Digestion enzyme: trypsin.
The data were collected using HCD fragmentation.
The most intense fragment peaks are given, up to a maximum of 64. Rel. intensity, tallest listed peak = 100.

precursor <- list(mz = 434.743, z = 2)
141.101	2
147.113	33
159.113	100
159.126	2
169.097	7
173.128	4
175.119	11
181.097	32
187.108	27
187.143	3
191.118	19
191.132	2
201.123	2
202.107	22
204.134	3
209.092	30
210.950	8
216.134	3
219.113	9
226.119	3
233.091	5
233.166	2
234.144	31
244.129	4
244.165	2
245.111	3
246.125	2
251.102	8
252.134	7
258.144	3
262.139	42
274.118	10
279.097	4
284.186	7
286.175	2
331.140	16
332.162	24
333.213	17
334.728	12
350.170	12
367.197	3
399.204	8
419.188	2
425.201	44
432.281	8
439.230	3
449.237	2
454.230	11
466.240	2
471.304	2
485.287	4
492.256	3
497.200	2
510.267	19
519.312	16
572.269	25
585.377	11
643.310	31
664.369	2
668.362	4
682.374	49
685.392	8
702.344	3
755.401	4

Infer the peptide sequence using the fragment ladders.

The precursor has m/z 434.743 and charge 2+, which gives a neutral mass of 867.471 Da.

y-ion series, C-terminus onward, starting at 19.018 (water plus a proton):
y1 147.113: +128.095 = K
y2 234.144: +87.031 = S
y3 333.213: +99.069 = V
y4 432.281: +99.068 = V
y5 519.312: +87.031 = S
y6 682.374: +163.062 = Y
Intact peptide (MH+) less the final y ion: 186.10 = a gap that fits S + V (order open)

Stepping through the b ions from the N-terminus, beginning from a proton (1.007):
b2 187.108: +186.101 = a gap that fits S + V (order open)
b3 350.170: +163.062 = Y

Result: <gap 186.101>YSVVSK, incomplete where a mass is shown.

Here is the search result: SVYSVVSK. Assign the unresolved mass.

SV accounts for the 186.101 gap (calc. 186.100).
Total: 867.470 Da calculated, 867.471 Da from the precursor.

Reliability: 0.99
Peak labels: y1 at 147.113 | a2 at 159.113 | b2-H2O at 169.097 | b2 at 187.108 | y2-H2O at 216.134 | internal-YS-H2O at 233.091 | y2 at 234.144 | internal-YS at 251.102 | internal-SVV at 286.175 | b3-H2O at 332.162 | y3 at 333.213 | b3 at 350.170 | b4-H2O at 419.188 | y4 at 432.281 | internal-VYSV at 449.237 | y5 at 519.312 | y6-H2O at 664.369 | y6 at 682.374